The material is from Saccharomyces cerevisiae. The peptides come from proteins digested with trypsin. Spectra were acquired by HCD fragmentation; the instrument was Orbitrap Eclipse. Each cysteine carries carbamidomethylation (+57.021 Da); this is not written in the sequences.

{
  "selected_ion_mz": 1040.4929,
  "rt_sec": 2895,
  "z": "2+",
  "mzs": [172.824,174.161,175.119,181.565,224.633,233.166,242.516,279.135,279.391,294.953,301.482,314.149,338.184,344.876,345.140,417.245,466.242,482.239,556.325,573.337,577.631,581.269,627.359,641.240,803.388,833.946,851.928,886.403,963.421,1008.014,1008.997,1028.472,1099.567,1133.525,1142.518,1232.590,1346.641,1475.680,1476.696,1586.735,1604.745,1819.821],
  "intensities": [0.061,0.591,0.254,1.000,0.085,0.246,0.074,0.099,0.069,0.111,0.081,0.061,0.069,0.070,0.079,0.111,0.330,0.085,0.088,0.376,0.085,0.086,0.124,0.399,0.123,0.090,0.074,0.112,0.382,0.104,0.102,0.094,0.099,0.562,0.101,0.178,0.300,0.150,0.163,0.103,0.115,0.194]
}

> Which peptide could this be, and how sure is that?
#1 FISEQENVK[+42.0106]CDDGVLER	0.99

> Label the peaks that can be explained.
ion	m/z
y1	175.119
y3	417.245
y5	573.337
y7	803.388
y8	963.421
y9	1133.525
y10	1232.590
y11	1346.641
y12	1475.680
y15	1819.821
a2	233.166
SEQ internal	345.140
y12 M+1	1476.696

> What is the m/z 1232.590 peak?
The ion y10 accounts for m/z 1232.590: the last 10 residues (VKCDDGVLER), charge 1+.

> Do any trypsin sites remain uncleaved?
The peptide contains none.